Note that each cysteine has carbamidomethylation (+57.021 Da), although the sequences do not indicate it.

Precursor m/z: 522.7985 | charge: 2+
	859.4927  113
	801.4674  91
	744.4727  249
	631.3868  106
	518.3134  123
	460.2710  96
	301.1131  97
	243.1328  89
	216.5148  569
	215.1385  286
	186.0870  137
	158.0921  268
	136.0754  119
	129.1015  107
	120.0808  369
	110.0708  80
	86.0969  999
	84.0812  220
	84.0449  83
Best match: NADLILVMR (0.99)
Elemental formula: C45H81N13O13S; Calculated mass: 1043.5798 Da; Share of listed intensity explained: 50%; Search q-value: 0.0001; Source protein: ABC transporter ATP-binding protein (IGS65_003580, A0AAX1K4F0); Residues: 543-551; Protein's organism: Streptococcus mutans; Neutral mass: 1043.582 Da; Order not fixed by the main ion series: N1-A2, L6-R9
Marked peaks:
| m/z | ion |
|---|---|
| 86.0969 | imm. L/I |
| 158.0921 | a2 |
| 744.4727 | y6 |
| 186.0870 | b2 |
| 518.3134 | y4 |
| 859.4927 | y7 |
| 631.3868 | y5 |
| 301.1131 | b3 |

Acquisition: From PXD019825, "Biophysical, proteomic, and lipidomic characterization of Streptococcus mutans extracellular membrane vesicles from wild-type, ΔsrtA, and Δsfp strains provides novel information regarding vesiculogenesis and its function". Taxonomy: Streptococcus mutans serotype C. Recorded for this sample: material: cytoplasmic membrane; medium: Terleckyj defined medium; genotype: sfp deletion. Proteins were proteolysed with trypsin. What were the spectra measured on? Q Exactive HF.